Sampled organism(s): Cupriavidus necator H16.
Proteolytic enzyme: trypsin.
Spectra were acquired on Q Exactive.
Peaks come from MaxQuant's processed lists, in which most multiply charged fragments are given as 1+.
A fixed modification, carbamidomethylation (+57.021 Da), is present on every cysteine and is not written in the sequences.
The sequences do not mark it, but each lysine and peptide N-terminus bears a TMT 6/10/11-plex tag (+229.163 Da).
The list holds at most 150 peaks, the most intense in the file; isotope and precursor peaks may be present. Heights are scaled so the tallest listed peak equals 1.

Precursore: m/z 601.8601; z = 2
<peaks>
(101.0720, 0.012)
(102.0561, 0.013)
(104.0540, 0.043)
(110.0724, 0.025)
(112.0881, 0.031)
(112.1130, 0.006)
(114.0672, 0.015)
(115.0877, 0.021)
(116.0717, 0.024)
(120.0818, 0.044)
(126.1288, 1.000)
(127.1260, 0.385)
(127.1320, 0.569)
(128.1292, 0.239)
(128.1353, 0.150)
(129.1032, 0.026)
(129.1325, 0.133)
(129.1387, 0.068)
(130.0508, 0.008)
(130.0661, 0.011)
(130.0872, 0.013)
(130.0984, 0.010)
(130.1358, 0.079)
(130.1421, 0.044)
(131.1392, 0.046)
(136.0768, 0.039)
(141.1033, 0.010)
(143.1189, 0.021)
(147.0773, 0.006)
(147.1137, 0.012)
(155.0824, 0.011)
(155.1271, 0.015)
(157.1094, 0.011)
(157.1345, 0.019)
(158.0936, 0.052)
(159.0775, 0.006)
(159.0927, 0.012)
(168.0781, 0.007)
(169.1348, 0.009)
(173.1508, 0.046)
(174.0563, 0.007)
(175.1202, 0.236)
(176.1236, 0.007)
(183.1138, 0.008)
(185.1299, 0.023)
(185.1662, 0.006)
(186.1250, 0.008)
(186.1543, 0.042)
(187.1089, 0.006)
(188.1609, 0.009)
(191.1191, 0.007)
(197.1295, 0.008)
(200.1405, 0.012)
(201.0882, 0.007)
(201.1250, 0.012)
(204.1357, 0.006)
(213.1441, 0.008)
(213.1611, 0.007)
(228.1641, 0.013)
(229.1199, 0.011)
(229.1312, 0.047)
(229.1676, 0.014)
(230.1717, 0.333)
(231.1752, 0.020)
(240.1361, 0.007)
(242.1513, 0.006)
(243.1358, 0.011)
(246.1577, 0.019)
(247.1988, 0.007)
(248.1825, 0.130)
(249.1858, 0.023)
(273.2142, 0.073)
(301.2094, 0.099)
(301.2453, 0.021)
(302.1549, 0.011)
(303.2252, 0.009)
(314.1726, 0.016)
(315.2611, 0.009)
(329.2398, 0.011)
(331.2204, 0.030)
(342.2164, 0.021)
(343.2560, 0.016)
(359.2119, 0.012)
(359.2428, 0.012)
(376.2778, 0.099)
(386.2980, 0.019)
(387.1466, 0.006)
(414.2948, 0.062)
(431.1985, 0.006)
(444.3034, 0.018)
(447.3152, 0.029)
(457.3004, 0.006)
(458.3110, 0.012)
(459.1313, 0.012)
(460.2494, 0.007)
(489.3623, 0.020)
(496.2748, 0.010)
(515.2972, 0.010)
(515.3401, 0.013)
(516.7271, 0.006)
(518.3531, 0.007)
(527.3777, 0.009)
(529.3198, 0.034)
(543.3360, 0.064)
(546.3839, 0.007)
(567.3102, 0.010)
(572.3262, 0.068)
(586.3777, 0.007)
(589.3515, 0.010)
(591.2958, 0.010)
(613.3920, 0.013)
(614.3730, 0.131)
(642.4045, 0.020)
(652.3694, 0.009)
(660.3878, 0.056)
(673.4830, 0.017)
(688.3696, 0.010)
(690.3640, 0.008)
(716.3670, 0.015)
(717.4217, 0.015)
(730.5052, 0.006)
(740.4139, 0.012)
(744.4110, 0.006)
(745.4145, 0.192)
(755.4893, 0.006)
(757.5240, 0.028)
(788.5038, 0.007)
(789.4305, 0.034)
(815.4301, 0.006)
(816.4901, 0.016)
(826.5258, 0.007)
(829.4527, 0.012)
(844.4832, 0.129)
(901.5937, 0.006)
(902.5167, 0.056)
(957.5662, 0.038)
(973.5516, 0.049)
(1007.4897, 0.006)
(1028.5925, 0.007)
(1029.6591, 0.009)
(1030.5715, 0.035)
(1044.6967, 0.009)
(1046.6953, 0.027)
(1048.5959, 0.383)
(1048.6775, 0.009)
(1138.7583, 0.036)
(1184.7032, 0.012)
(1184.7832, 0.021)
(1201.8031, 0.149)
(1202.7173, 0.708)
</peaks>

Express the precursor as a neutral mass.
1201.706 Da, which is the difference m/z − 1.00728 multiplied by 2.

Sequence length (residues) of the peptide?
Number of residues: 9.

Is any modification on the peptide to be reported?
No.

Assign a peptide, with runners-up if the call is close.
ALEAMVLAR (prob. 99%)

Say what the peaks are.
tag reporter at 126.1288, precursor at 1202.7173, tag reporter at 127.1320, tag reporter at 127.1260, whole tag at 230.1717, tag reporter at 128.1292, y1 at 175.1202, b5 at 745.4145, tag reporter at 128.1353, tag reporter at 129.1325, b4 at 614.3730, b6 at 844.4832, b1 at 301.2094, tag reporter at 130.1358, a1 at 273.2142, y5-NH3 at 572.3262, tag reporter at 129.1387, b3 at 543.3360, b2 at 414.2948, y8 at 902.5167, y6 at 660.3878, y1-NH3 at 158.0936, y2-NH3 at 229.1312, tag reporter at 131.1392, tag reporter at 130.1421, Imm-M at 104.0540, b7 at 957.5662, y7 at 789.4305, Imm-R-NH3 at 112.0881, y3-NH3 at 342.2164, whole tag M+1 at 231.1752, y2 at 246.1577, a2 at 386.2980, int(LEA) at 314.1726, a6 at 816.4901, a5 at 717.4217, a3 at 515.3401, Imm-E at 102.0561, y4 at 458.3110, y3 at 359.2428, int(AMV) at 302.1549, y1-H2O at 157.1094, y5 at 589.3515, y1 M+1 at 176.1236, a4 at 586.3777, int(EAMV) at 431.1985

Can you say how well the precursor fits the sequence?
Theoretical m/z 601.8601; mass error +0.1 ppm.